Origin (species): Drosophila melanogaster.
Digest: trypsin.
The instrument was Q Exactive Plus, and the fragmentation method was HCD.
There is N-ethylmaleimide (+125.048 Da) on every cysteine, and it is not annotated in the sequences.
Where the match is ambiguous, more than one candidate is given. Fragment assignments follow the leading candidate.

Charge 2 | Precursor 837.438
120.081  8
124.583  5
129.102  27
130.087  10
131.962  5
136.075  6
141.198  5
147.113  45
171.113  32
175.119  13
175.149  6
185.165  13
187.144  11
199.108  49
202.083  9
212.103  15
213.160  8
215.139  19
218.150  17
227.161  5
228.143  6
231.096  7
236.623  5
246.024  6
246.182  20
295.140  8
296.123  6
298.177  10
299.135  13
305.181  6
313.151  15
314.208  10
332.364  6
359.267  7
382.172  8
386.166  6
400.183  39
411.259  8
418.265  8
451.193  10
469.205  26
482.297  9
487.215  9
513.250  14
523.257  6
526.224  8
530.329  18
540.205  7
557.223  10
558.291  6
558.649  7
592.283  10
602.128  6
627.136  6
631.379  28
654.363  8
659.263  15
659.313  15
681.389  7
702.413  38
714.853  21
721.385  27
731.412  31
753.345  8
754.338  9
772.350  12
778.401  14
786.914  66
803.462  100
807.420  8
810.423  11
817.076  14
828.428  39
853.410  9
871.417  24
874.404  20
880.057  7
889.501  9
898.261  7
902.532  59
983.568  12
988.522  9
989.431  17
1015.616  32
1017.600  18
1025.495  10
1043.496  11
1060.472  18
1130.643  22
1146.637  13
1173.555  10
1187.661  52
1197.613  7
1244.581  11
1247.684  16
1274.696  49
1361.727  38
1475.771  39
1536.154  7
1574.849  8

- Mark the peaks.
  - 147.11: y1 +K
- 246.18: y2 +V
- 359.27: y3 +L
- 530.33: y5 +GN
- 631.38: y6 +T
- 702.41: y7 +A
- 803.46: y8 +T
- 902.53: y9 +V
- 1015.62: y10 +L
- 1130.64: y11 +D
- 1187.66: y12 +G
- 1274.70: y13 +S
- 1361.73: y14 +S
- 1475.77: y15 +N
- 786.91: y16(2+) +P
- 199.11: b2 +TP
- 313.15: b3 +N
- 400.18: b4 +S
- 487.22: b5 +S
- 659.26: b7 +GD
- 772.35: b8 +L
- 871.42: b9 +V
- 1043.50: b11 +TA
- 129.10: y1-18
- 130.09: y1-17
- 778.40: y16-17(2+)
- 295.14: b3-18
- 296.12: b3-17
- 382.17: b4-18
- 469.21: b5-18
- 526.22: b6-18
- 754.34: b8-18
- 853.41: b9-18
- 1025.50: b11-18
- 171.11: a2
- 828.43: p-18(2+)
- 185.17: internal LV-28
- 202.08: internal NS
- 212.10: internal PN
- 213.16: internal LV
- 299.14: internal PNS
- 314.21: internal LVT
- 386.17: internal PNSS

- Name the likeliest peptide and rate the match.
  TPNSSGDLVTATGNLVK
Confidence: 99%

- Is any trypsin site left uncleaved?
  No, none.

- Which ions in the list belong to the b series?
  b2, b3, b4, b5, b7, b8, b9 and b11.

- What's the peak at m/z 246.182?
  m/z 246.182, ion y2, the last 2 residues (VK), charge 1+.

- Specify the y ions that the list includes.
  y1, y2, y3, y5, y6, y7, y8, y9, y10, y11, y12, y13, y14, y15 and y16.